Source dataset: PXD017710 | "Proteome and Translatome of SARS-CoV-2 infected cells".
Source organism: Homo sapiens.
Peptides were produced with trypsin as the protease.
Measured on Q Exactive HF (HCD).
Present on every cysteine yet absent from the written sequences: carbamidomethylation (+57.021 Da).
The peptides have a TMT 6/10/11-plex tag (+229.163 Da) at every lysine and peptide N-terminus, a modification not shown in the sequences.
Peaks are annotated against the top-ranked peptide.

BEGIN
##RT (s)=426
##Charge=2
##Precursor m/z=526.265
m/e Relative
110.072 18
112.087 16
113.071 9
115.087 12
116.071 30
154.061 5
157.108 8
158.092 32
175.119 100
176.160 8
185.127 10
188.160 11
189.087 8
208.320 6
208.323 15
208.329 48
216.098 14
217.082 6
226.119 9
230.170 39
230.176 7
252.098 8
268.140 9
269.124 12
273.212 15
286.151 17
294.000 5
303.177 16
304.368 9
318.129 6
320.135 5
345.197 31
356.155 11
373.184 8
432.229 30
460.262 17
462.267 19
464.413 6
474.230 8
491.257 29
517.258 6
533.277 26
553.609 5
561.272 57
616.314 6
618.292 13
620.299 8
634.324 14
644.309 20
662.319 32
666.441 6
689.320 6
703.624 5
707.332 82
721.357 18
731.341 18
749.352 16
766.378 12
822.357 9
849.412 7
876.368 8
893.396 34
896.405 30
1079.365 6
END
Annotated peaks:
175.119 → y1 +R
303.177 → y2 +Q
491.257 → y4 +TS
620.299 → y5 +E
707.332 → y6 +S
345.197 → b1 +D
432.229 → b2 +S
561.272 → b3 +E
662.319 → b4 +T
749.352 → b5 +S
157.108 → y1-H2O
158.092 → y1-NH3
286.151 → y2-NH3
373.184 → y3-NH3
474.230 → y4-NH3
689.320 → y6-H2O
644.309 → b4-H2O
731.341 → b5-H2O
533.277 → a3
634.324 → a4
721.357 → a5
517.258 → prec-H2O^2
189.087 → int(TS)
216.098 → int(SQ)
217.082 → int(SE)
318.129 → int(SET)
112.087 → imm R-NH3
230.170 → whole tag
Top candidate: DSETSQR (99%)
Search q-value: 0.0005
Protein's organism: Homo sapiens
Precursor neutral mass: 1050.515 Da
Residues the ladder does not order: none